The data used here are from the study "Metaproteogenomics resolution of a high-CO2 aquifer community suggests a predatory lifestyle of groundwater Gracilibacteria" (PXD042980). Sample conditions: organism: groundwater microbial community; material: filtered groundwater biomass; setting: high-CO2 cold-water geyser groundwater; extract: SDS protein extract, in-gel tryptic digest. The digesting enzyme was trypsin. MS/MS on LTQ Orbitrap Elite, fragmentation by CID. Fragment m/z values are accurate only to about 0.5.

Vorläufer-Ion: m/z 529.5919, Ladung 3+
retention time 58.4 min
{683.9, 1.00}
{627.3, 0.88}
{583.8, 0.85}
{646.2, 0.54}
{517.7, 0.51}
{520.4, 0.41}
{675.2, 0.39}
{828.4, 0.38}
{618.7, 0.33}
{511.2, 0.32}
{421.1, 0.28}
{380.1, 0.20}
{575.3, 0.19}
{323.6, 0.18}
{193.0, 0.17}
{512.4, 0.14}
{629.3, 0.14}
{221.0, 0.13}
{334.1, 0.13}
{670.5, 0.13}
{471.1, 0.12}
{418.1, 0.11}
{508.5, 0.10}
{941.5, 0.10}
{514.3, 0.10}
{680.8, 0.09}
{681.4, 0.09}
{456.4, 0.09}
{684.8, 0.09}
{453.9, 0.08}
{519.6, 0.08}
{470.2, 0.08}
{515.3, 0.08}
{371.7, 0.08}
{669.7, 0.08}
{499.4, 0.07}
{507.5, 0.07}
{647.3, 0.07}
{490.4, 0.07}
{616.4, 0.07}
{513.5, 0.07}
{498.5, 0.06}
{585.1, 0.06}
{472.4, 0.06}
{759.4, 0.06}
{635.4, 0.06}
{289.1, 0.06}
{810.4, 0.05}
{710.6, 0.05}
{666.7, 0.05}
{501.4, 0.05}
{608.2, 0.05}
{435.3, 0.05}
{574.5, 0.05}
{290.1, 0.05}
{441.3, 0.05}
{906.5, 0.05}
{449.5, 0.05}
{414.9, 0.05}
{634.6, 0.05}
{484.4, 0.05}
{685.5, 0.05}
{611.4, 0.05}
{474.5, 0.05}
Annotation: {"418.1": "y3", "646.2": "y5", "323.6": "y5 2+", "380.1": "y6 2+", "906.5": "y7", "453.9": "y7 2+", "583.8": "y9 2+", "627.3": "y10 2+", "683.9": "y11 2+", "221.0": "b2", "334.1": "b3", "421.1": "b4", "828.4": "b7", "941.5": "b8", "471.1": "b8 2+", "585.1": "b10 2+", "193.0": "a2", "647.3": "y5 isotope"}
Best hit: GYLSPYFINNQDR, very strong, 99%
Theoretical neutral mass: 1585.7525 Da | Precursor mass error: +0.9 ppm | Share of listed intensity explained: 52% | Backbone bonds with an ion: 7 of 12 | Neutral mass: 1585.754 Da | Stretches of unproven order: G1-Y2, P5-Y6, Q11-R13